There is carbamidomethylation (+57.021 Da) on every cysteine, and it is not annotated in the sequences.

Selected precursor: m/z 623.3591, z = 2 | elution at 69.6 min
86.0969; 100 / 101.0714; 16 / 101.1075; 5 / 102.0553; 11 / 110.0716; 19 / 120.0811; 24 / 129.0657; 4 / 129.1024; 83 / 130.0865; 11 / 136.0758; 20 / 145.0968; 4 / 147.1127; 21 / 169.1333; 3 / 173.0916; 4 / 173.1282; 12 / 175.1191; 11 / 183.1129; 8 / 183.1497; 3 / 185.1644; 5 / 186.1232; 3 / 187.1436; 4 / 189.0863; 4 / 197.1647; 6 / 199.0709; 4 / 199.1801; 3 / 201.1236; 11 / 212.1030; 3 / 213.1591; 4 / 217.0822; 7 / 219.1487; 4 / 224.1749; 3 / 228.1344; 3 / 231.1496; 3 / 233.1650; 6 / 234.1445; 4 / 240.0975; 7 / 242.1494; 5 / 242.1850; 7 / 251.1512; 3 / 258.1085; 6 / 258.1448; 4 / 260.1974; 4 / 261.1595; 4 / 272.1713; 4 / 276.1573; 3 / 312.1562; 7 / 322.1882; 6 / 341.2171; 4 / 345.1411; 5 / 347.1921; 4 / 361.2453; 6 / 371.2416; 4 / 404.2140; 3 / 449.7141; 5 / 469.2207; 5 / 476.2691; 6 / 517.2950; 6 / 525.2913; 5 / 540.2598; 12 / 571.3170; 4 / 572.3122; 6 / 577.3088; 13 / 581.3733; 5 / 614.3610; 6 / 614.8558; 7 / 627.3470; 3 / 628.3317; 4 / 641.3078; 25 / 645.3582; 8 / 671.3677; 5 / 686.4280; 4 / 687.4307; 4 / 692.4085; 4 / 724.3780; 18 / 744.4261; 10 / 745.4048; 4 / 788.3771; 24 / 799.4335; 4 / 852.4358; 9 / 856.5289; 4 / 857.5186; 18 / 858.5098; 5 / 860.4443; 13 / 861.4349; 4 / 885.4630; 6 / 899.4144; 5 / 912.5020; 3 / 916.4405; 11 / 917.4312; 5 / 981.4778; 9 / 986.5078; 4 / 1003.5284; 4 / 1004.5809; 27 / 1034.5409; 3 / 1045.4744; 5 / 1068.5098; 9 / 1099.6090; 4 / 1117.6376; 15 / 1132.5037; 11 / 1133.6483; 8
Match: KGSLADVVDTLK 99%
Modifications: none | Molecular formula: C54H96N14O19 | Calculated monoisotopic mass: 1244.6976 Da | Precursor mass error: +4.8 ppm | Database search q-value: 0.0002 | Precursor neutral mass: 1244.704 Da
Identified fragments:
mz,ion
86.0969,immonium L/I
129.1024,y1-H2O
147.1127,y1
130.0865,y1-NH3
242.1850,y2-H2O
361.2453,y3
885.4630,b9
476.2691,y4
614.3610,precursor-H2O 2+
572.3122,b6
101.1075,a1
671.3677,b7
258.1448,internal GSL
260.1974,y2
986.5078,b10
1099.6090,b11
186.1232,b2

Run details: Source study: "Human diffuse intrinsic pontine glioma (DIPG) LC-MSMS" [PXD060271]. Organism(s): Homo sapiens. Recorded for this sample: material: cells; extract: anti-Flag immunoprecipitation. Proteins were digested with trypsin. Mass spectrometer Q Exactive HF, fragmentation HCD.